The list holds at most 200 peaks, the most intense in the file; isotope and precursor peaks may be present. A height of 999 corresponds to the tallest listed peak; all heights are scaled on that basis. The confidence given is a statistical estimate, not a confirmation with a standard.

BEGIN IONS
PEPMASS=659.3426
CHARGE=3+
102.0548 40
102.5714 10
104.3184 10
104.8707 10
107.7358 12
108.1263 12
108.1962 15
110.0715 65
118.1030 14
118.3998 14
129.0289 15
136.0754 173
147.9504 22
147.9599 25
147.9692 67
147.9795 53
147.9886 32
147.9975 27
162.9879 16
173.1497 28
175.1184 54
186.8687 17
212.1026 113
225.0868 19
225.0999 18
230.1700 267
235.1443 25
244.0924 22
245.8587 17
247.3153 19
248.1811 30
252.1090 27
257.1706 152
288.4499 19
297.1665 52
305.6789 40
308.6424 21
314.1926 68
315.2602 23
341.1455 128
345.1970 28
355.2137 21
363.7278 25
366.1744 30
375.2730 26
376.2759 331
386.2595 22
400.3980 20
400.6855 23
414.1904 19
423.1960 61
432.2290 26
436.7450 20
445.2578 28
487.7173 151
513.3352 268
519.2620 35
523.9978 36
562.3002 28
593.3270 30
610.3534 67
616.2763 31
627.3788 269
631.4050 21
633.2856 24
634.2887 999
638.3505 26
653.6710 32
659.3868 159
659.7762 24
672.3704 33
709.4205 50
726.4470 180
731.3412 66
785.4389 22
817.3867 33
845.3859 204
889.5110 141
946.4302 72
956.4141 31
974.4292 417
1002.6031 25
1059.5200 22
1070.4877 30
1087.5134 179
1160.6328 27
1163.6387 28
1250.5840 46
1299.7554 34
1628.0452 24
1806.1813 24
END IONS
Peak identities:
m/z 376.2759: y1 +K(tmt)
m/z 513.3352: y2 +H
m/z 257.1706: y2^2+
m/z 627.3788: y3 +N
m/z 314.1926: y3^2+
m/z 726.4470: y4 +V
m/z 363.7278: y4^2+
m/z 889.5110: y5 +Y
m/z 445.2578: y5^2+
m/z 1002.6031: y6 +L
m/z 345.1970: b1 +(tmt)-D
m/z 432.2290: b2 +S
m/z 519.2620: b3 +S
m/z 634.2887: b4 +D
m/z 731.3412: b5 +P
m/z 845.3859: b6 +N
m/z 974.4292: b7 +E
m/z 1087.5134: b8 +L
m/z 1250.5840: b9 +Y
m/z 610.3534: y3-NH3
m/z 305.6789: y3-NH3^2+
m/z 709.4205: y4-NH3
m/z 355.2137: y4-NH3^2+
m/z 436.7450: y5-NH3^2+
m/z 616.2763: b4-H2O
m/z 956.4141: b7-H2O
m/z 1070.4877: b8-NH3
m/z 817.3867: a6
m/z 946.4302: a7
m/z 1059.5200: a8
m/z 653.6710: precursor-NH3^3+
m/z 212.1026: PN internal
m/z 244.0924: NE internal
m/z 252.1090: NH internal
m/z 341.1455: PNE internal
m/z 102.0548: E immonium
m/z 110.0715: H immonium
m/z 136.0754: Y immonium
m/z 230.1700: cleaved tag
Top candidate: (tmt)-DSSDPNELYVNHK(tmt)
Confidence: 99%
Modified residues: a TMT 6/10/11-plex tag on the N-terminus and a TMT 6/10/11-plex tag on K13; Molecular formula: C80[13C]8H136N20[15N]2O29; Calculated mass: 1975.0053 Da; Precursor mass error: +0.4 ppm; Explained intensity: 75%; Protein: DNA-directed RNA polymerases I and III subunit RPAC1 (POLR1C, A0A8C0QML3); Precursor neutral mass: 1975.006 Da

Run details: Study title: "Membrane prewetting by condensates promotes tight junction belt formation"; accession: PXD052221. Organism: Canis lupus familiaris. Recorded for this sample: strain: MDCK-II. The peptides result from digestion with trypsin. Instrument: Orbitrap Fusion Lumos.